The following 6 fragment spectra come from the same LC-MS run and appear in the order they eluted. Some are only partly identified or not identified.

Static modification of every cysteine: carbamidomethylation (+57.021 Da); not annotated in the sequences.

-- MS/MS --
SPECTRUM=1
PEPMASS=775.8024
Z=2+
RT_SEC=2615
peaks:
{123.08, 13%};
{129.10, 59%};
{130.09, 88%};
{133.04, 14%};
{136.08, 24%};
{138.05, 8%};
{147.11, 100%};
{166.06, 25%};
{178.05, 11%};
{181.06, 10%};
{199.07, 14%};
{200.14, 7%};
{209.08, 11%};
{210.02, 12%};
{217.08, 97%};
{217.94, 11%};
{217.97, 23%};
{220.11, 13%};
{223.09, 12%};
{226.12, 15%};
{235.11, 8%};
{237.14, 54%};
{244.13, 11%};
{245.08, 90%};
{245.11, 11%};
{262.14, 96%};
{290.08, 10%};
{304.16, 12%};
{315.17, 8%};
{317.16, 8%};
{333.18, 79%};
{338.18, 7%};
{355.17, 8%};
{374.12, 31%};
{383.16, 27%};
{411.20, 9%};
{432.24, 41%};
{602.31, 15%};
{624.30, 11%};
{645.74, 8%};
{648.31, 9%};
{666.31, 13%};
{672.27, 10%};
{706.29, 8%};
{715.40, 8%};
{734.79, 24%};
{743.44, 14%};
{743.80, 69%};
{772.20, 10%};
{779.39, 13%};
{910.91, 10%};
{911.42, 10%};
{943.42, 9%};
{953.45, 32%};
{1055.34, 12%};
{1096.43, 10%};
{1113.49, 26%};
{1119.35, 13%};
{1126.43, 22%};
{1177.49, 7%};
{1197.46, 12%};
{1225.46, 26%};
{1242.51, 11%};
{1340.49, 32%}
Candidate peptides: {"DEECSELSM(ox)VADK + a sodium ion in place of a proton (+21.982 Da) (site open)": "90%"}
What each peak is: 129.10 = y1-H2O | 130.09 = y1-NH3 | 133.04 = imm C(cam) | 147.11 = y1 | 217.08 = a2 | 244.13 = y2-H2O | 245.08 = b2 | 262.14 = y2 | 290.08 = int(EC) | 315.17 = y3-H2O | 333.18 = y3 | 374.12 = b3 | 432.24 = y4 | 602.31 = y6-CH4SO | 648.31 = y6-H2O | 666.31 = y6 | 743.80 = parent-CH4SO^2+ | 772.20 = b6 | 779.39 = y7 | 953.45 = y9-CH4SO | 1113.49 = y10-CH4SO | 1119.35 = b9 | 1177.49 = y10 | 1225.46 = b11-CH4SO | 1340.49 = b12-CH4SO

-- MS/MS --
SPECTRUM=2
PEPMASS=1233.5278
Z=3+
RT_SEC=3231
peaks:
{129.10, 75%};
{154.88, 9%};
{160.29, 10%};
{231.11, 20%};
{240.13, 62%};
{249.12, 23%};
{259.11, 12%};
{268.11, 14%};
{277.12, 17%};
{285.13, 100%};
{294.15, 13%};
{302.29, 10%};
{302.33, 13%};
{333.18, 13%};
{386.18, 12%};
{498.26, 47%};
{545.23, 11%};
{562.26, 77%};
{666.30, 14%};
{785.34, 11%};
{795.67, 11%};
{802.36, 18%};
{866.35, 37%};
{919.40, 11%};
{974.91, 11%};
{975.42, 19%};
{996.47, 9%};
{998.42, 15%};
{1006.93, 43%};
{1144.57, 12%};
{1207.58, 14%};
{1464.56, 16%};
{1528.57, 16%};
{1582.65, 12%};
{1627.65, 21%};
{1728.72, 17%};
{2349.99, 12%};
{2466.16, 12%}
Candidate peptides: {"EFEKPGACPKPSPESVGICVDQCSGDGSCP(ox)GNMK as its M+1 isotope": "35%", "EFEKPGACPKPSPESVGICVDQCSGDGSCPGNM(ox)K as its M+1 isotope": "25%", "another sequence or form": "40%"}
Too few site-determining ions to place the modification firmly.
What each peak is (top candidate): 129.10 = y1-H2O | 249.12 = a2 | 259.11 = b2-H2O | 277.12 = b2 | 386.18 = int(CPK) | 545.23 = y5-NH3 | 562.26 = y5 | 866.35 = y8 | 919.40 = b8 | 998.42 = b9-H2O | 1144.57 = b10 | 1528.57 = y14 | 1582.65 = y30^2+

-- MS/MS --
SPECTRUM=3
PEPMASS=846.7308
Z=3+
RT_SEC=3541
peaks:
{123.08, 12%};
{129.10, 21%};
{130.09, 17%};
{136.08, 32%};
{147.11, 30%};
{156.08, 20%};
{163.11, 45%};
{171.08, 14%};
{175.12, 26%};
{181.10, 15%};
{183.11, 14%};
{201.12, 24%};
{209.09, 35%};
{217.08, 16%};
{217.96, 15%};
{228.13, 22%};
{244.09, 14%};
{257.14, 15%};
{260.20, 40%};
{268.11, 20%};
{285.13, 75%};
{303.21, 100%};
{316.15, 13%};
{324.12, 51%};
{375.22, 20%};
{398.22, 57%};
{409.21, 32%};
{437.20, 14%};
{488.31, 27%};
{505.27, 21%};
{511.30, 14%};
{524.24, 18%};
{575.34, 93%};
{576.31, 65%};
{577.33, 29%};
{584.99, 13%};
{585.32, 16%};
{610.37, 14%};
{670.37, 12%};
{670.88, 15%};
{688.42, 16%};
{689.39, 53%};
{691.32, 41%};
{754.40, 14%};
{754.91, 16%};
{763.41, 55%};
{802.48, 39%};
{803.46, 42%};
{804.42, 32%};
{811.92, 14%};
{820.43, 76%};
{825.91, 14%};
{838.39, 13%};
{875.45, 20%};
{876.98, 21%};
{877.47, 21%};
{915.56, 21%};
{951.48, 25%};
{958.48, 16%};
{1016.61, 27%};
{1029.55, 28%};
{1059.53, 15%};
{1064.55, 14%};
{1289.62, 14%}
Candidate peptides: {"FHLIVNEECTEM(ox)TLIGEETEK": "40%", "another sequence or form": "60%"}
What each peak is: 129.10 = y1-H2O | 130.09 = y1-NH3 | 147.11 = y1 | 257.14 = a2 | 285.13 = b2 | 398.22 = b3 | 511.30 = b4 | 610.37 = b5

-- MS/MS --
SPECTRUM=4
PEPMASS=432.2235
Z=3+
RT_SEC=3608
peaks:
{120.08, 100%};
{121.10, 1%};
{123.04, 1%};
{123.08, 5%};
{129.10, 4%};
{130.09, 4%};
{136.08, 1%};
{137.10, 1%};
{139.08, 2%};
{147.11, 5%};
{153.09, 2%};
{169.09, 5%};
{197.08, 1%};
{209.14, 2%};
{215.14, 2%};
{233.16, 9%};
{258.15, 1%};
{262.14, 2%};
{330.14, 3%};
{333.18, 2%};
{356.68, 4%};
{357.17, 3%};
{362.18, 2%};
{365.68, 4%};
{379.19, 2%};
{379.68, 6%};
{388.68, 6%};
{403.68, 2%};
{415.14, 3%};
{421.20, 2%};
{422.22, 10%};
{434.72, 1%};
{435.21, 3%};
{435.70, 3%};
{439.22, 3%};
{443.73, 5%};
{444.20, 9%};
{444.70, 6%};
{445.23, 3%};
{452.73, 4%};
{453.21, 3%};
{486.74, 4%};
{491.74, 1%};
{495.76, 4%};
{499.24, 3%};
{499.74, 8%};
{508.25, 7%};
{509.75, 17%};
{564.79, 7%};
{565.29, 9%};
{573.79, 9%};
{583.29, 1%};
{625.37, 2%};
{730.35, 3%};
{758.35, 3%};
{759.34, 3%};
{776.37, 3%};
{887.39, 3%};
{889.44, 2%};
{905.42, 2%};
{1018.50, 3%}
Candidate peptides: none found

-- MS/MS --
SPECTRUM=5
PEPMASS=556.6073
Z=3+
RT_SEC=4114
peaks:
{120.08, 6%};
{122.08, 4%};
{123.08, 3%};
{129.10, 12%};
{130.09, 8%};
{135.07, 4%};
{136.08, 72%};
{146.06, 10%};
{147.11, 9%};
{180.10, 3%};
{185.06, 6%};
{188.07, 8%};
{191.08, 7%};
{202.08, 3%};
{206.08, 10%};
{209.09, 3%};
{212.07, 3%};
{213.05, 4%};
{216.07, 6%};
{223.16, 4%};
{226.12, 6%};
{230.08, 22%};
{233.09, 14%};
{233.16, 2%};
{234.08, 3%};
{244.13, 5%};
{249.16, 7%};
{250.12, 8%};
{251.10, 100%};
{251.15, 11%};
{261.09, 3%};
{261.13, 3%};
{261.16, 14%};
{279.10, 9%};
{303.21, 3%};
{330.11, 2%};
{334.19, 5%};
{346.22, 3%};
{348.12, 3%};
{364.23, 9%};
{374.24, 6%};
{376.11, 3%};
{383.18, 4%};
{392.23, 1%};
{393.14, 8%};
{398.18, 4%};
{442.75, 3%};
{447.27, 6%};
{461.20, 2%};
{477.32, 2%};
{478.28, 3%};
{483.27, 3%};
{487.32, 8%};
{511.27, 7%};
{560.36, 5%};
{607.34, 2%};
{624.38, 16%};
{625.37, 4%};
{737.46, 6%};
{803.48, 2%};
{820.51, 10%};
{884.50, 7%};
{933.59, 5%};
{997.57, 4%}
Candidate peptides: {"DYDNYIM(ox)IHLINK": "99%"}
Formula: C75H114N18O23S; Bonds covered: 9 of 12
What each peak is: 129.10 = y1-H2O | 130.09 = y1-NH3 | 136.08 = imm Y | 147.11 = y1 | 202.08 = int(DN-CO) | 230.08 = int(DN) | 244.13 = y2-NH3 | 251.10 = a2 | 261.09 = b2-H2O | 261.13 = int(IM(ox)) | 261.16 = y2 | 279.10 = b2 | 364.23 = int(IHL) | 374.24 = y3 | 376.11 = b3-H2O | 393.14 = int(YDN) | 398.18 = int(M(ox)IH) | 442.75 = y7^2+ | 477.32 = int(IHLI) | 478.28 = int(HLIN) | 487.32 = y4 | 511.27 = int(IM(ox)IH) | 624.38 = y5 | 737.46 = y6 | 820.51 = y7-CH4SO | 884.50 = y7 | 933.59 = y8-CH4SO | 997.57 = y8

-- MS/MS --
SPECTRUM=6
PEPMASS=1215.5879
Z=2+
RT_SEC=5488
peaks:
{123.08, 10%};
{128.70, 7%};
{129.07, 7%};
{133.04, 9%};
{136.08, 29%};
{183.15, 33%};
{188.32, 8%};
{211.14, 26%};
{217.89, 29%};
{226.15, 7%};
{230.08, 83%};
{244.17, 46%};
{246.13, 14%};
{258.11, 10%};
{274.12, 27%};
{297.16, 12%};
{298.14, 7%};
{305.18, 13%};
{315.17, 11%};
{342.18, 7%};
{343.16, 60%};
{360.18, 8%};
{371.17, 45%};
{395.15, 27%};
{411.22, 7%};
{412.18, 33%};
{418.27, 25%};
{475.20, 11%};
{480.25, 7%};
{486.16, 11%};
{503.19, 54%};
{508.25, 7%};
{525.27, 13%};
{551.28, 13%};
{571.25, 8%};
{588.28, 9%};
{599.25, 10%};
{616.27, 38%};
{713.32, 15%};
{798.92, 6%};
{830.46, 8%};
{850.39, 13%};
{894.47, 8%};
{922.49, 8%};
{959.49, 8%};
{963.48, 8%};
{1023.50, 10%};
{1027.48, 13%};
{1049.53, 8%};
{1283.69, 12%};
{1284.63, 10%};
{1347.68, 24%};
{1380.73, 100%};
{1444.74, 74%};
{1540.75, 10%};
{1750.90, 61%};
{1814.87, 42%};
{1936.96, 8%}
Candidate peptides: {"NN(deam)LCLPICPPNIESM(ox)EILGTK": "70%", "N(deam)NLCLPICPPNIESM(ox)EILGTK": "25%"}
Too few site-determining ions to place the modification firmly.
What each peak is (top candidate): 133.04 = imm C(cam) | 230.08 = b2 | 305.18 = y3 | 315.17 = a3 | 343.16 = b3 | 371.17 = int(CLP) | 418.27 = y4 | 486.16 = b4-NH3 | 503.19 = b4 | 551.28 = int(PPNIE) | 588.28 = a5 | 599.25 = b5-NH3 | 616.27 = b5 | 713.32 = b6 | 830.46 = y8-CH4SO | 894.47 = y8 | 1023.50 = y9 | 1283.69 = y12-CH4SO | 1347.68 = y12 | 1380.73 = y13-CH4SO | 1444.74 = y13 | 1750.90 = y16-CH4SO | 1814.87 = y16

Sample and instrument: Organism of origin: Mus musculus. Sample conditions: material: urine; treatment: untreated (before hormone pellet); time: 0 weeks. Peptides were generated by digestion with trypsin. The instrument was Q Exactive, and the fragmentation method was HCD.